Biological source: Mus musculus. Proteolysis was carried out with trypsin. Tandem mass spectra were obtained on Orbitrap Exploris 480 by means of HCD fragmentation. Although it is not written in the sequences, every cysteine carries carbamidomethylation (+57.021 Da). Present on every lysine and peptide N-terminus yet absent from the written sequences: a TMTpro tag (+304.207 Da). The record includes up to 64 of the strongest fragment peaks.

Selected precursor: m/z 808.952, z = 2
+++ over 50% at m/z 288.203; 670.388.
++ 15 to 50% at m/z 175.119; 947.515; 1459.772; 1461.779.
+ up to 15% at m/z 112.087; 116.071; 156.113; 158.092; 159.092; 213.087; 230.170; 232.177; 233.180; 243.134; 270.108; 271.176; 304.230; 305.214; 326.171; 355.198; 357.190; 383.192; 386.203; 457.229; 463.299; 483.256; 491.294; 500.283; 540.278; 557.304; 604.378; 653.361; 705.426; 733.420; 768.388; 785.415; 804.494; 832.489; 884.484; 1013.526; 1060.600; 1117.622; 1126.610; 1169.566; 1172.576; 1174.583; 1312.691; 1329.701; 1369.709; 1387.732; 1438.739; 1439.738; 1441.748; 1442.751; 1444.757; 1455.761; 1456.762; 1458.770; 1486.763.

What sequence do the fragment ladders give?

Given a precursor m/z of 808.952 and a charge of 2+, the neutral mass equals 1615.889 Da.

Reading the y ions from the C-terminus, with water plus a proton (19.018) as the start:
y1 175.119: +156.101 = R
y2 288.203: +113.084 = L/I
y4 500.283: +212.080 = a gap consistent with D + P
y5 557.304: +57.021 = G
y6 670.388: +113.084 = L/I
y7 785.415: +115.027 = D
y8 884.484: +99.069 = V
y9 1013.526: +129.042 = E
y10 1126.610: +113.084 = L/I
Subtract the last y ion from the whole peptide (MH+): 490.29 = W with the terminal +304.21

b ions: N-terminus first, starting mass one proton (1.007):
b1 491.294: +490.287 = W with the terminal +304.21
b2 604.378: +113.084 = L/I
b3 733.420: +129.042 = E
b4 832.489: +99.069 = V
b5 947.515: +115.026 = D
b6 1060.600: +113.085 = L/I
b7 1117.622: +57.022 = G
b9 1329.701: +212.079 = a gap consistent with D + P
What is left from the last b ion to MH+ less water: 269.19 = a gap consistent with L/I + R

So far the sequence reads WLEVDLG(212.079 Da)LR, with masses in place of the unread parts. Leu and Ile weigh the same, so both are written L.

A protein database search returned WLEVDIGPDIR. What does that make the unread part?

The gap of 212.079 is PD, calculated 212.080.
Peptide mass: 1615.889 Da (calculated).

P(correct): 99%
Marked peaks: 288.203 y2; 670.388 y6; 947.515 b5; 175.119 y1; 491.294 b1; 733.420 b3; 463.299 a1; 1126.610 y10; 604.378 b2; 305.214 intact tag; 884.484 y8; 271.176 y2-NH3; 557.304 y5; 540.278 y5-NH3; 270.108 int GPD; 832.489 b4; 483.256 y4-NH3; 1013.526 y9; 1329.701 b9; 1060.600 b6; 213.087 int PD; 785.415 y7; 158.092 y1-NH3; 383.192 int DIGP; 1117.622 b7; 386.203 y3-NH3; 500.283 y4; 653.361 y6-NH3; 159.092 W immonium; 768.388 y7-NH3; 705.426 a3; 457.229 int LEVD; 326.171 int PDI; 112.087 R-NH3 immonium; 804.494 a4; 243.134 int LE